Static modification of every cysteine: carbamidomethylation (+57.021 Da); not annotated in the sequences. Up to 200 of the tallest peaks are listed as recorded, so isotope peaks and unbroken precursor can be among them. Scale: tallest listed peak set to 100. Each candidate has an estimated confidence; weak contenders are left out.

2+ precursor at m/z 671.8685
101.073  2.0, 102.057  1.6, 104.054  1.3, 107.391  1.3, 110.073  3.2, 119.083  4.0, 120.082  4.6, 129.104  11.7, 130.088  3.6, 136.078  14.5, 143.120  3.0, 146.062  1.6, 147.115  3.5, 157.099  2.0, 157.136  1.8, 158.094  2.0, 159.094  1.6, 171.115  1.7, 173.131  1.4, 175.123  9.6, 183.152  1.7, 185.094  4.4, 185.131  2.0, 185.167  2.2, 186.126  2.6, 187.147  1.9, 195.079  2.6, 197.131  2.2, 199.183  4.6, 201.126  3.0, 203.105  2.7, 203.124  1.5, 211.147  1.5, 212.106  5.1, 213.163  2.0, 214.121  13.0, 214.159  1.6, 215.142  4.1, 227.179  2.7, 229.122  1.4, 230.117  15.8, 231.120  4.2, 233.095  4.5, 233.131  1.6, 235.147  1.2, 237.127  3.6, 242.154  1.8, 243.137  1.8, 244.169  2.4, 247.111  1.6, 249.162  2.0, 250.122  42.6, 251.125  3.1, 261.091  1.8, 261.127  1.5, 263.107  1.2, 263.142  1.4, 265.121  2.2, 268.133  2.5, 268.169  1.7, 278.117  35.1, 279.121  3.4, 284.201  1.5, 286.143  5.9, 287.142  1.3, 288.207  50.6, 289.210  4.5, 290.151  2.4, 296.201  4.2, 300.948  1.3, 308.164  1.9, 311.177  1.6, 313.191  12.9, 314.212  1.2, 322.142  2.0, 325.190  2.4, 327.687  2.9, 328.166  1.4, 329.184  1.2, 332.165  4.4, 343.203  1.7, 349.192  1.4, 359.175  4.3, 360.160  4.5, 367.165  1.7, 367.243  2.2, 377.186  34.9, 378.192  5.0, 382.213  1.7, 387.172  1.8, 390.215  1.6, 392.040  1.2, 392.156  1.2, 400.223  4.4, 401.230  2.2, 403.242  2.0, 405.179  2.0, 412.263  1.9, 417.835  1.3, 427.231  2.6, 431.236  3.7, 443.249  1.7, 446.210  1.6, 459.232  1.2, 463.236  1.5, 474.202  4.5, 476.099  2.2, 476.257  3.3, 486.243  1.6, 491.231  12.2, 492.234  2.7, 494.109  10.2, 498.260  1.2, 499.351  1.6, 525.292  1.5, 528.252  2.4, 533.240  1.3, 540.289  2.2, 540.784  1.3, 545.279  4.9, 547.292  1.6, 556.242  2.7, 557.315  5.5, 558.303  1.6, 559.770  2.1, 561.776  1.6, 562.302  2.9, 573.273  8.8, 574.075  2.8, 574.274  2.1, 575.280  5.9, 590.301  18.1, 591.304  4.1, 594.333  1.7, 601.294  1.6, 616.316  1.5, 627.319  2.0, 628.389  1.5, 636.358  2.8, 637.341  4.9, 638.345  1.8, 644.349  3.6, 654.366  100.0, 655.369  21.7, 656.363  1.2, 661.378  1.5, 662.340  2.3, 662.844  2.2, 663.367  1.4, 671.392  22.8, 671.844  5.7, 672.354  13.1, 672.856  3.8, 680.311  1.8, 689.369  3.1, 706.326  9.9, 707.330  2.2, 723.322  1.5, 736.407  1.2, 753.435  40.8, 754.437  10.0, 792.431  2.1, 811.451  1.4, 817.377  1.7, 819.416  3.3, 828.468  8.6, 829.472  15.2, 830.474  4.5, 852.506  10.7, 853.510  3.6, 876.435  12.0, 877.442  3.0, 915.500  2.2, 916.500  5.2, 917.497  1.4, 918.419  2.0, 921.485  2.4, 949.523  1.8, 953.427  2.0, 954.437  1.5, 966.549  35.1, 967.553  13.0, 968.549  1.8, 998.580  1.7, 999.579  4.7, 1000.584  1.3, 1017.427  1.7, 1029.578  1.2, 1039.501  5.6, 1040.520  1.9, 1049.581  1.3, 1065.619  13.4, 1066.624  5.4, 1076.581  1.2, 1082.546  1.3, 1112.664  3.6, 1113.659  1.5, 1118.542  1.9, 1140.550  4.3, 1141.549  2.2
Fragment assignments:
175.123 → y1
288.207 → y2
557.315 → y5
654.366 → y6
327.687 → y6²⁺
753.435 → y7
852.506 → y8
966.549 → y9
1065.619 → y10
278.117 → b2
377.186 → b3
491.231 → b4
590.301 → b5
689.369 → b6
158.094 → y1-NH3
540.289 → y5-NH3
636.358 → y6-H2O
637.341 → y6-NH3
736.407 → y7-NH3
949.523 → y9-NH3
261.091 → b2-NH3
359.175 → b3-H2O
360.160 → b3-NH3
474.202 → b4-NH3
573.273 → b5-NH3
250.122 → a2
349.192 → a3
463.236 → a4
562.302 → a5
661.378 → a6
186.126 → VN-CO internal
197.131 → VP internal
201.126 → DI-CO internal
214.121 → VN internal
229.122 → DI internal
235.147 → YV-CO internal
263.142 → YV internal
286.143 → GDI internal
296.201 → VVP internal
313.191 → VNV internal
367.165 → PPGD internal
412.263 → VNVV internal
476.257 → YVNV internal
136.078 → Y immonium
251.125 → a2 isotope
279.121 → b2 isotope
289.210 → y2 isotope
378.192 → b3 isotope
492.234 → b4 isotope
574.274 → b5-NH3 isotope
591.304 → b5 isotope
638.345 → y6-NH3 isotope
655.369 → y6 isotope
754.437 → y7 isotope
853.510 → y8 isotope
967.553 → y9 isotope
968.549 → y9 2nd isotope
1066.624 → y10 isotope
Candidates, best first: {"NYVNVVPPGDIR": "99%"}
Mods: none; Formula: C60H95N17O18; Share of listed intensity explained: 59%; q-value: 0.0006; Protein match: Putative gluconeogenesis factor (RAK27_08760, A0AAW9K2P0); Location: 53-64; Taxon: Carnobacterium maltaromaticum; Residues the ladder does not order: N1-Y2, P8-D10

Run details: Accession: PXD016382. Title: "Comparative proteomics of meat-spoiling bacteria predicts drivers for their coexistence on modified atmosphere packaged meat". Recorded for this sample: material: bacterial cells; medium: meat simulation medium; time: exponential growth phase. Digestion: trypsin. Instrument and fragmentation method: Q Exactive HF-X, HCD.